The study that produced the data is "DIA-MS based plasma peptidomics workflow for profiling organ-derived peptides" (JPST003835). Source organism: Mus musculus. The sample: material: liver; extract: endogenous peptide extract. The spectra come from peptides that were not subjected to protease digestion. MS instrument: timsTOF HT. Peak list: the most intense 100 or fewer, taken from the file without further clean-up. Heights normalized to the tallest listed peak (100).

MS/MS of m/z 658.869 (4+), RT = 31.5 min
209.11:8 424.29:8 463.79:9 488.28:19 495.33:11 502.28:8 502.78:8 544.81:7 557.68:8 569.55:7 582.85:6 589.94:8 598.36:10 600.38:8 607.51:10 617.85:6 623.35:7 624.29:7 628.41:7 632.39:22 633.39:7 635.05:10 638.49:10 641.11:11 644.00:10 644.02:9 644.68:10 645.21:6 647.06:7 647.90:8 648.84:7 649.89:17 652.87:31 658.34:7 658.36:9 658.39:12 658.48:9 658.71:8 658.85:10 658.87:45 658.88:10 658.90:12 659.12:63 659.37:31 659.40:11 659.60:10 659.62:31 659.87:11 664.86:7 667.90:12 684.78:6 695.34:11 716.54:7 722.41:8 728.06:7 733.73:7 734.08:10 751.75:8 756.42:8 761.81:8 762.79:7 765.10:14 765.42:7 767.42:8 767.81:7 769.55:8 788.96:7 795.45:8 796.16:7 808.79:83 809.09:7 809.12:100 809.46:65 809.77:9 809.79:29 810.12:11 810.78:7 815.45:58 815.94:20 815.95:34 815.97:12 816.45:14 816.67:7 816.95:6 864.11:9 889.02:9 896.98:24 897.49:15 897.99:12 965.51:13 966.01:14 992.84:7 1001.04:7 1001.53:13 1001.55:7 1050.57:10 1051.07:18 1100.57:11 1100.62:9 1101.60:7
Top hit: AHPKVVAHYPVEVRFTRGDDILL (0.90)
Modifications: none
Elemental formula: C121H190N34O32
Theoretical neutral mass: 2631.4285 Da
Share of listed intensity explained: 58%
Bonds covered: 10 of 22
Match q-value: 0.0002
Source protein: L-gulonolactone oxidase (Gulo, P58710)
Species: Mus musculus
Residues whose order the peaks leave open: P3-K4, V11-E12, V13-L23
Explained peaks: 209.11: b_2 | 424.29: internal PKVV | 495.33: internal PKVVA | 502.28: b_9²⁺ | 502.78: b_9²⁺ isotope | 632.39: b_6 | 641.11: y_22⁴⁺ | 644.00: y_16³⁺ | 652.87: y_11²⁺ | 658.87: precursor⁴⁺ | 659.12: precursor⁴⁺ isotope | 659.37: precursor⁴⁺ 2nd isotope | 659.62: precursor⁴⁺ 3rd isotope | 664.86: b_12²⁺ | 733.73: y_19³⁺ | 808.79: y_21³⁺ | 809.12: y_21³⁺ isotope | 809.46: y_21³⁺ 2nd isotope | 809.79: y_21³⁺ 3rd isotope | 815.45: y_14²⁺ | 815.95: y_14²⁺ isotope | 816.45: y_14²⁺ 2nd isotope | 816.95: y_14²⁺ 3rd isotope | 896.98: y_15²⁺ | 897.49: y_15²⁺ isotope | 897.99: y_15²⁺ 2nd isotope | 965.51: y_16²⁺ | 966.01: y_16²⁺ isotope | 1001.04: y_17²⁺ | 1001.55: y_17²⁺ isotope | 1050.57: y_18²⁺ | 1051.07: y_18²⁺ isotope | 1100.62: b_10